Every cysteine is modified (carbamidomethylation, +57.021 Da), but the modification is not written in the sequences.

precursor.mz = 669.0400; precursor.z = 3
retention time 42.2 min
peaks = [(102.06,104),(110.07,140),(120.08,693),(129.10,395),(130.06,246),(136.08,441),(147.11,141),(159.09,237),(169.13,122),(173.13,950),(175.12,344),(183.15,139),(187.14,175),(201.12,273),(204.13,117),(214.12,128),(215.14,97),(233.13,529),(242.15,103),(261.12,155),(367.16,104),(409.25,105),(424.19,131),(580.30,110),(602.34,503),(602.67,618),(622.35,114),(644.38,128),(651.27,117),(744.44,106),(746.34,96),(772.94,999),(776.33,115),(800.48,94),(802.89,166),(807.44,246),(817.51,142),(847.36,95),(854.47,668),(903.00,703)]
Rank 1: SIPYGSLEEVIPYLIRR
Certainty: 90%
PTMs: none; Calculated mass: 2004.1044 Da; Matched intensity: 62%; Source protein: Hydroxyproline dehydrogenase (PRODH2, Q9UF12); Residues: 409-425; Taxon: Homo sapiens; Measured neutral mass: 2004.098 Da; Order taken from the database: S1-I2, S6-L7, E8-I11, P12-R16
What each peak is:
immonium E	102.06
immonium Y	136.08
a2	173.13
y1	175.12
b2	201.12
int PY-CO	233.13
int PY	261.12
y6^2+	409.25
y15^3+	602.34
y15^3+ isotope	602.67
y10^2+	644.38
y12^2+	744.44
y13^2+	772.94
y6-NH3	800.48
y14^2+	854.47
y15^2+	903.00

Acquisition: Origin (species): Homo sapiens. The digest was prepared with trypsin. Peptides were fragmented with HCD.